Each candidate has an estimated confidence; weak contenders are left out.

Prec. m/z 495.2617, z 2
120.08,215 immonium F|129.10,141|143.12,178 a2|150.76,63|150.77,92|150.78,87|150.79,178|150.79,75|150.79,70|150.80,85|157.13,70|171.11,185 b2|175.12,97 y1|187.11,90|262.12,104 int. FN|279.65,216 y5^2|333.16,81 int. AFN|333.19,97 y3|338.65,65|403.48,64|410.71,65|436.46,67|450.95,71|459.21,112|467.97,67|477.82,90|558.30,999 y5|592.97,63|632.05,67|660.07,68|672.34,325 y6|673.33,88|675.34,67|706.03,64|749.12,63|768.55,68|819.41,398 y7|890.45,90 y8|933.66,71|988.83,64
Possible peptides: {"VAFNPQGTR": "99%"}
Chemical formula: C43H68N14O13; Theoretical neutral mass: 988.5090 Da; Intensity explained: 57%; Bond coverage: 6 of 8; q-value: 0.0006; Neutral mass: 988.509 Da; Stretches of unproven order: P5-Q6, G7-T8

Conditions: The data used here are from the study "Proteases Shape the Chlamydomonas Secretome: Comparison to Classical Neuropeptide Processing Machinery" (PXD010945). Origin (species): Chlamydomonas reinhardtii. The sample: material: soluble secretome of mating gametes; extract: SDS-PAGE gel slice, tryptic digest. Proteolytic enzyme: trypsin. Acquisition instrument: Orbitrap Fusion.